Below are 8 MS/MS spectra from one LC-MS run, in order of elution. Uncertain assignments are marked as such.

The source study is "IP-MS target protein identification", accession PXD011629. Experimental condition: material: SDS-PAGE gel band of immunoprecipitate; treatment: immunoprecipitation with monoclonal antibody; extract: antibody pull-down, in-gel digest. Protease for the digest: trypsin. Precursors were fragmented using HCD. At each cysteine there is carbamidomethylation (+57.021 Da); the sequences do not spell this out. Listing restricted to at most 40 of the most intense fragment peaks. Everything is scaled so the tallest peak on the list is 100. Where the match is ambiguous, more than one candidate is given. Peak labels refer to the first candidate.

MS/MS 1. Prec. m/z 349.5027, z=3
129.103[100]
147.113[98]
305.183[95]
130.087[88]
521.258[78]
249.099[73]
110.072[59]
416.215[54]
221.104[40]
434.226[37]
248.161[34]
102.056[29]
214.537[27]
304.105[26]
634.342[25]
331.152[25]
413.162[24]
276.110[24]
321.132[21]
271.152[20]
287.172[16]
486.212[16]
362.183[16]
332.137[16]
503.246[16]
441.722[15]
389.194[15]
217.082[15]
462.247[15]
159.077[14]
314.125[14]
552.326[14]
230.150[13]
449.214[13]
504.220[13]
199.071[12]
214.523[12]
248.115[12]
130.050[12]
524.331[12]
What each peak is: 102.056 is E immonium, 110.072 is H immonium, 129.103 is y1-H2O, 130.087 is y1-NH3, 147.113 is y1, 159.077 is int GT, 199.071 is int SE-H2O, 217.082 is int SE, 230.150 is y2-H2O, 248.161 is y2, 287.172 is y3-H2O, 305.183 is y3, 413.162 is b3, 416.215 is y4-H2O, 434.226 is y4, 441.722 is y8-NH3++, 462.247 is b4-CH4SO, 503.246 is y5-H2O, 521.258 is y5, 634.342 is y6
Top hit: M(+15.99)QHLSEGTK, 0.99
Mods: oxidation on M1
Elemental formula: C42H71N13O16S
Precursor error: +0.0 ppm
Bond coverage: 6 of 8
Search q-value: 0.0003
Protein: Acyl-CoA-binding domain-containing protein 5 (ACBD5, Q5T8D3)

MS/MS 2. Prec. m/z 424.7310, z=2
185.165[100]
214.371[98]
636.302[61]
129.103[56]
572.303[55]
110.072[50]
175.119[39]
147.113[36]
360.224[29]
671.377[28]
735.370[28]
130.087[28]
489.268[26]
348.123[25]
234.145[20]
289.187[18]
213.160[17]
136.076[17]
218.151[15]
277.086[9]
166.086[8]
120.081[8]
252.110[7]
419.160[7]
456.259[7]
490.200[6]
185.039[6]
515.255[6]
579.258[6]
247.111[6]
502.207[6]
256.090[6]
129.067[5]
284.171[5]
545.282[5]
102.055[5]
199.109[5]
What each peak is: 102.055 is E immonium, 129.103 is y1-H2O, 130.087 is y1-NH3, 147.113 is y1, 185.165 is a2, 213.160 is b2, 218.151 is y2, 247.111 is int VM(+15.99), 277.086 is int M(+15.99)E, 289.187 is y3, 348.123 is int M(+15.99)EA, 360.224 is y4, 419.160 is int M(+15.99)EAA, 489.268 is y5, 572.303 is y6-CH4SO, 636.302 is y6, 671.377 is y7-CH4SO, 735.370 is y7
Top hit: IVM(+15.99)EAAAK, 0.99
Mods: oxidation on M3
Elemental formula: C36H65N9O12S
Precursor error: +0.1 ppm
Bond coverage: 7 of 7
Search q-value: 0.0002
Protein: Aldehyde dehydrogenase family 3 member A2 (ALDH3A2, P51648)

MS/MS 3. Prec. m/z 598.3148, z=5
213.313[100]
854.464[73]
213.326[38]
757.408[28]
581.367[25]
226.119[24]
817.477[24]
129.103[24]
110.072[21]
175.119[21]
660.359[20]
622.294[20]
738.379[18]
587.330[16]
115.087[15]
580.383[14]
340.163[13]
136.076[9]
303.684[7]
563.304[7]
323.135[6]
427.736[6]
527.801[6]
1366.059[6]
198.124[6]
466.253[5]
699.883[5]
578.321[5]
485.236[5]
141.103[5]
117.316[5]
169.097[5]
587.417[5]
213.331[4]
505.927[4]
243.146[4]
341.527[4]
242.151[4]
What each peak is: 110.072 is H immonium, 141.103 is int PA-CO, 169.097 is int PA, 175.119 is y1, 198.124 is int PQ-CO, 226.119 is int PQ, 242.151 is int QI, 340.163 is int PQN, 427.736 is y8++, 466.253 is y4, 485.236 is int PATSQ, 527.801 is b10-H2O++, 563.304 is y5, 578.321 is b11-H2O++, 587.330 is b11++, 622.294 is int PATSQH, 660.359 is y6, 699.883 is b13++, 738.379 is y14++, 757.408 is y7, 817.477 is b7, 854.464 is y8
Top hit: GRKPHQIPASTPQNPATSQHPPPPPGHR, 0.90
Mods: none
Elemental formula: C130H203N45O37
Precursor error: -0.3 ppm
Bond coverage: 10 of 27
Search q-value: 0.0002
Protein: T-cell surface antigen CD2 (CD2, P06729)

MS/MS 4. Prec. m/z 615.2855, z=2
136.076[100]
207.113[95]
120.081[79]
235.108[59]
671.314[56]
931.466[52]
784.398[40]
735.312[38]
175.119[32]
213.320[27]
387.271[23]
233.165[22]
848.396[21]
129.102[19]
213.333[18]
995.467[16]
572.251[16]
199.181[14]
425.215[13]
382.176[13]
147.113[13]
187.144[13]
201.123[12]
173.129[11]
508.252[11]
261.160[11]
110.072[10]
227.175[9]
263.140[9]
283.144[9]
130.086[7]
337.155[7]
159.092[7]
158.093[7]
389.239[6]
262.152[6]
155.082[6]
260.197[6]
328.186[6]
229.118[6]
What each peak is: 120.081 is F immonium, 136.076 is Y immonium, 158.093 is y1-NH3, 175.119 is y1, 207.113 is a2, 233.165 is int FL-CO, 235.108 is b2, 261.160 is int FL, 262.152 is y2, 382.176 is b3, 425.215 is y3, 508.252 is y4-CH4SO, 572.251 is y4, 671.314 is y5-CH4SO, 735.312 is y5, 784.398 is y6-CH4SO, 848.396 is y6, 931.466 is y7-CH4SO, 995.467 is y7
Top hit: AYFLYM(+15.99)YSR, 0.99
Mods: oxidation on M6
Elemental formula: C59H80N12O15S
Precursor error: -1.8 ppm
Bond coverage: 7 of 8
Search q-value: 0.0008

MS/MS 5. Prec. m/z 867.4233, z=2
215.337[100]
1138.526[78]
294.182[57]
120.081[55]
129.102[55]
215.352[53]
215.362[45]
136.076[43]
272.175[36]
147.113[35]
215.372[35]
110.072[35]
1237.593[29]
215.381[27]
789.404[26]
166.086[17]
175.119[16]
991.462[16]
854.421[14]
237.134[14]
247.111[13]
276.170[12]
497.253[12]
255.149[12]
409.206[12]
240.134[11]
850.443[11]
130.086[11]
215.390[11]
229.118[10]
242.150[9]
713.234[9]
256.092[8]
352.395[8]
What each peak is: 110.072 is H immonium, 120.081 is F immonium, 175.119 is y1, 247.111 is b2, 497.253 is b4, 789.404 is y7, 991.462 is y9, 1138.526 is y10, 1237.593 is y11
Top hit: VM(+15.99)IHVFSDGVTNWGR, 0.90
Mods: oxidation on M2
Elemental formula: C77H116N22O22S
Precursor error: -2.0 ppm
Bond coverage: 6 of 14
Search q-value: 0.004
Protein: Induced myeloid leukemia cell differentiation protein Mcl-1 (MCL1, Q07820)

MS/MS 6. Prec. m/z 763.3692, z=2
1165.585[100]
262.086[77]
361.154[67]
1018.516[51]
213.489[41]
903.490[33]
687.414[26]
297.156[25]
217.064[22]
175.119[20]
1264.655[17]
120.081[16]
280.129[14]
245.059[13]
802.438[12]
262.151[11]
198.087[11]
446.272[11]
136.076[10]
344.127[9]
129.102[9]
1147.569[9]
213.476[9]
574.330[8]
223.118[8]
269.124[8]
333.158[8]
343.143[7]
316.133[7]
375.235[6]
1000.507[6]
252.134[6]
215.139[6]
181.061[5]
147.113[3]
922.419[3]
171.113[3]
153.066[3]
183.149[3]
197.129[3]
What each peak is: 120.081 is F immonium, 175.119 is y1, 198.087 is b2-CH4SO, 245.059 is b2-NH3, 262.086 is b2, 262.151 is y2, 297.156 is b3-CH4SO, 333.158 is a3, 343.143 is b3-H2O, 344.127 is b3-NH3, 361.154 is b3, 375.235 is y3, 446.272 is y4, 574.330 is y5, 687.414 is y6, 802.438 is y7, 903.490 is y8, 1000.507 is y9-H2O, 1018.516 is y9, 1147.569 is y10-H2O, 1165.585 is y10, 1264.655 is y11
Top hit: M(+15.99)NVFDTDLQALSR, 0.99
Mods: oxidation on M1
Elemental formula: C64H104N18O23S
Precursor error: -0.3 ppm
Bond coverage: 11 of 12
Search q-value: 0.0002
Protein: Sarcoplasmic/endoplasmic reticulum calcium ATPase 3 (ATP2A3, Q93084)

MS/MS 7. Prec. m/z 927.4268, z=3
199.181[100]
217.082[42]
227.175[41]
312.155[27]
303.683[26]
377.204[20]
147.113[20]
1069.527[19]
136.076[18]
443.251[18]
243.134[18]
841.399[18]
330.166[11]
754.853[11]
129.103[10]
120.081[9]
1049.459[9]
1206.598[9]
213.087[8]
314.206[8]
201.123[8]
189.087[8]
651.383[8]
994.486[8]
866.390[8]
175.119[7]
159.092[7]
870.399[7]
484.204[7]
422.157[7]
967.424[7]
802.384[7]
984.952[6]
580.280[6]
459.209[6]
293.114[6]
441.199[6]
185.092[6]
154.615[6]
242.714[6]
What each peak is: 120.081 is F immonium, 129.103 is y1-H2O, 136.076 is Y immonium, 147.113 is y1, 159.092 is W immonium, 189.087 is int SE-CO, 199.181 is a2, 201.123 is int LS, 217.082 is int SE, 227.175 is b2, 243.134 is int EL, 293.114 is int EY, 312.155 is int LSE-H2O, 314.206 is b3, 330.166 is int LSE, 377.204 is y3, 422.157 is int EYE, 443.251 is b4, 459.209 is int SELE, 866.390 is y7, 994.486 is y8, 1206.598 is y10-CH4SO
Top hit: LLSELEYEAWM(+15.99)EEFKNDM(+15.99)LTEK, 0.90
Mods: oxidation on M11 and oxidation on M18
Elemental formula: C123H186N26O43S2
Precursor error: -0.8 ppm
Bond coverage: 7 of 21
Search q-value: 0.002
Protein: Metalloendopeptidase OMA1, mitochondrial (OMA1, Q96E52)

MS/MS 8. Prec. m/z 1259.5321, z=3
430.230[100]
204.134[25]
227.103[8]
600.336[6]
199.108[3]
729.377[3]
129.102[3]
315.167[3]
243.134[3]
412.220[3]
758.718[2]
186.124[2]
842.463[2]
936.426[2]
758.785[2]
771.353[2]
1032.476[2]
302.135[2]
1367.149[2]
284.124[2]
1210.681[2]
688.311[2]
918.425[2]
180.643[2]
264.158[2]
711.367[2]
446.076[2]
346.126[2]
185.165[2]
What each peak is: 129.102 is y1-H2O, 186.124 is y2-H2O, 199.108 is int PE-CO, 204.134 is y2, 227.103 is int PE, 243.134 is int LE, 284.124 is int PEG, 315.167 is y3-H2O, 412.220 is y4-H2O, 430.230 is y4, 600.336 is y6, 688.311 is b7, 711.367 is y7-H2O, 729.377 is y7, 771.353 is b8-H2O, 842.463 is y8, 918.425 is b9-H2O, 936.426 is b9
Top hit: SSGDVLETFNFLENADDSDEDEENDM(+15.99)IEGIPEGK, 0.60 / anything else, 0.40